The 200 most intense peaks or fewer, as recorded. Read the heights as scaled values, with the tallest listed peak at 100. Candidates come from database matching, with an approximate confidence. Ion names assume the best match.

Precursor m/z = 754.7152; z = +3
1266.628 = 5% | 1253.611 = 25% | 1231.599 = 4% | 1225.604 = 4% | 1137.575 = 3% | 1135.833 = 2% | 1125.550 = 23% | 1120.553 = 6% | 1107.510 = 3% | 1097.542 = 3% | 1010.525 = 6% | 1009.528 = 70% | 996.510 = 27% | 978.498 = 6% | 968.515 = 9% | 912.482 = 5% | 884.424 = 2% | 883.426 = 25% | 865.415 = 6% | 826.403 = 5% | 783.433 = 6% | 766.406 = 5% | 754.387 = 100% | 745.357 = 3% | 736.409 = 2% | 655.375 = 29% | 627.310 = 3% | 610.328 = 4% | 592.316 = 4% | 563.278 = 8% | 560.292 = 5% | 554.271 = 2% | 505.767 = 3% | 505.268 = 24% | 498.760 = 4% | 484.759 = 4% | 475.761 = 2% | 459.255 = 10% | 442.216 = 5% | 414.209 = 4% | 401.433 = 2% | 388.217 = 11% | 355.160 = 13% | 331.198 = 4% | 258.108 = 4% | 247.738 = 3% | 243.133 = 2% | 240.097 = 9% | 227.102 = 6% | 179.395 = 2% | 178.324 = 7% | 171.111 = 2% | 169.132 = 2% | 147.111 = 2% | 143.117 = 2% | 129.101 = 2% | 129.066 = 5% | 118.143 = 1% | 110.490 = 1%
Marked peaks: y10 1009.528; y7 655.375; b9 996.510; b8 883.426; b11 1253.611; y10 2+ 505.268; b10 1125.550; EQP internal 355.160; y4 388.217; y5 459.255; b2-H2O 240.097; a9 968.515; b10 2+ 563.278; y10 isotope 1010.525; y11-NH3 1120.553; b8-H2O 865.415; PE internal 227.102; b9-H2O 978.498; y8 783.433; y11-H2O 2+ 560.292; y9 912.482; y8-NH3 766.406; y12 1266.628; b8 2+ 442.216; b7 826.403; AG internal 129.066; y3 331.198; b3 414.209; b9 2+ 498.760; b5-H2O 592.316; b5 610.328; b2 258.108; b11 2+ 627.310; y10 2+ isotope 505.767; b8 isotope 884.424; b10-H2O 2+ 554.271; IE internal 243.133; GI-CO internal 143.117; y1-H2O 129.101; y1 147.111; GI internal 171.111
Top candidate: EQRPVSEGIEQPEQPVAGPSK (prob. 0.99)
Chemical formula: C96H156N28O35
Calculated mass: 2261.1288 Da
Bonds covered: 15 of 20

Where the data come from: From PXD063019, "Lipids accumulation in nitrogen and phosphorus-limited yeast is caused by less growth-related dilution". Species in the dataset: Yarrowia lipolytica and Rhodotorula toruloides. The sample: strain: IFO0880; material: cells; method: label-free data-dependent acquisition, Orbitrap Fusion Lumos. Digestion of the proteins employed trypsin. Peptide fragmentation: HCD.